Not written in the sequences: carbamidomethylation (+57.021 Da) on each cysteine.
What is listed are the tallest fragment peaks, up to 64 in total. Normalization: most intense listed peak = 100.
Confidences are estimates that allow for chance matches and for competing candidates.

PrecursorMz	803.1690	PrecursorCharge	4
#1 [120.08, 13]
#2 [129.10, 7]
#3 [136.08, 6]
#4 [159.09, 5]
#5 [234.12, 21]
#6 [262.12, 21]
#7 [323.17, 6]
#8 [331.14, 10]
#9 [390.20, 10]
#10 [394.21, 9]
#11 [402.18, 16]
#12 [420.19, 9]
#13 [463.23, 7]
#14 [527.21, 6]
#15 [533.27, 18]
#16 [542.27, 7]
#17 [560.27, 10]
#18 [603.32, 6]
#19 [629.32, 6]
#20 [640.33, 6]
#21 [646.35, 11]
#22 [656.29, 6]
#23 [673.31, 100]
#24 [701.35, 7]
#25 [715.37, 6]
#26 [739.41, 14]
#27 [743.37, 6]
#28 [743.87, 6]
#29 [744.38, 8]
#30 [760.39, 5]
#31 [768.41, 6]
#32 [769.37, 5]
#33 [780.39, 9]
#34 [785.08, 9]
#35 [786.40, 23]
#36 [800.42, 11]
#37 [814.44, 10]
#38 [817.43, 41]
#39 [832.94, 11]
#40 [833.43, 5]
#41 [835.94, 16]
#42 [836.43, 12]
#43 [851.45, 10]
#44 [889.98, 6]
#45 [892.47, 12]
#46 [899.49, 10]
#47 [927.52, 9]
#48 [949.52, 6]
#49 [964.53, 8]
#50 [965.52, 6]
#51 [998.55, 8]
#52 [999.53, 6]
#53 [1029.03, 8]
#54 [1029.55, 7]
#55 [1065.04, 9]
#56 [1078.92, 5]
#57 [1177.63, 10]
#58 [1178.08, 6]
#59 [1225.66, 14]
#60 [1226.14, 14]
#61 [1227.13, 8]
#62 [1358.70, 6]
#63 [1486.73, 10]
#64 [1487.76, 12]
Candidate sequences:
1. NFSAIINPPQACILAIGASEDKLIPADNEK	99%
Chemical formula: C141H229N37O46S
Monoisotopic mass: 3208.6438 Da
From protein: Dihydrolipoyllysine-residue acetyltransferase component of pyruvate dehydrogenase complex, mitochondrial (Dlat, P08461)
Residues: 560-589
Neutral mass: 3208.647 Da
Annotation: 390.20 [y3 +NEK], 673.31 [y6 +PAD], 786.40 [y7 +I], 899.49 [y8 +L], 1358.70 [y12], 715.37 [y13^2+ +A], 1486.73 [y14 +G], 743.87 [y14^2+], 800.42 [y15^2+ +I], 835.94 [y16^2+ +A], 892.47 [y17^2+ +L], 1029.03 [y19^2+ +CI], 785.08 [y22^3+ +PQA], 817.43 [y23^3+ +P], 262.12 [b2 +NF], 420.19 [b4 +SA], 533.27 [b5 +I], 646.35 [b6 +I], 760.39 [b7 +N], 129.10 [y1-H2O], 656.29 [y6-NH3], 769.37 [y7-NH3], 331.14 [b3-H2O], 402.18 [b4-H2O], 629.32 [b6-NH3], 743.37 [b7-NH3], 234.12 [a2], 323.17 [PPQ internal], 394.21 [PPQA internal], 527.21 [PADNE internal], 120.08 [imm(F)], 744.38 [y14^2+ isotope]

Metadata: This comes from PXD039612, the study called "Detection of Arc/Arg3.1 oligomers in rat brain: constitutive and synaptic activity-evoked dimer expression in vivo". The sample material stems from Rattus norvegicus. Proteolysis: trypsin. Fragmentation was carried out by HCD, with Orbitrap Exploris 480 as the instrument.